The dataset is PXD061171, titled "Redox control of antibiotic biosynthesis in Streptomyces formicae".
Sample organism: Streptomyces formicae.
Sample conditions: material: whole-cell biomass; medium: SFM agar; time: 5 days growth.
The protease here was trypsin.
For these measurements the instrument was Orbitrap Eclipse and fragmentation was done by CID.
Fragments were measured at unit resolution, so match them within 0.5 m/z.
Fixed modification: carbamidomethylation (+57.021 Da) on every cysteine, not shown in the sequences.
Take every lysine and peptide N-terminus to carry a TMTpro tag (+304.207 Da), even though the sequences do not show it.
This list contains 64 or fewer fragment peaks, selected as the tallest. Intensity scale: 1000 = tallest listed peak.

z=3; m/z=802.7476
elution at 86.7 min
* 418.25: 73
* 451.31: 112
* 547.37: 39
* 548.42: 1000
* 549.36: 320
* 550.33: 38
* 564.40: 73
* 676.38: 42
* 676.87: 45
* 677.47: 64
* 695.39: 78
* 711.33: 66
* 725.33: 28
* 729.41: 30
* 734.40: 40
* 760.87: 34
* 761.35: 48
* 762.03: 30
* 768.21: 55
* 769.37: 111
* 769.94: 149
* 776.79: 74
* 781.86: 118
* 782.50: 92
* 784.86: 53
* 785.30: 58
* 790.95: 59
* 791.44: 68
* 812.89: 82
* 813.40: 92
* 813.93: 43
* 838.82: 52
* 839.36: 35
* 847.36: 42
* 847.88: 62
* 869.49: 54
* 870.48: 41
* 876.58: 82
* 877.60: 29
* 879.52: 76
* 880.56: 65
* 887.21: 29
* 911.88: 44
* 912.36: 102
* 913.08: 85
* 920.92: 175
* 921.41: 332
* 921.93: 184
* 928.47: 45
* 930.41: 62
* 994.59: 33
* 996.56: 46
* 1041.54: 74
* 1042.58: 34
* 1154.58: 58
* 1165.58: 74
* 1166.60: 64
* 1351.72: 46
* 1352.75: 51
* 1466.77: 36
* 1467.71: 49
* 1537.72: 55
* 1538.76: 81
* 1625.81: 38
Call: LSFNLNGDWDASSM(+15.99)PK (firm, 99%)
Calculated monoisotopic mass: 2405.2182 Da
Precursor error: +1.1 ppm
Protein: D-alanyl-D-alanine carboxypeptidase (KY5_7901, A0A291QMI9)
Location: 363-378
Species: Streptomyces formicae
Measured neutral mass: 2405.221 Da
Stretches of unproven order: S2-L5, N6-D8
Peak labels:
| m/z | ion |
|---|---|
| 418.25 | b1 |
| 451.31 | y1 |
| 548.42 | y2 |
| 549.36 | y2 isotope |
| 676.38 | b9++ |
| 677.47 | y3-H2O |
| 695.39 | y3 |
| 769.37 | b11++ |
| 782.50 | y4 |
| 813.40 | b12++ |
| 847.36 | b13-H2O++ |
| 869.49 | y5 |
| 879.52 | b5 |
| 921.41 | b14-H2O++ |
| 1165.58 | b8 |
| 1166.60 | b8 isotope |
| 1351.72 | b9 |
| 1466.77 | b10 |
| 1537.72 | b11 |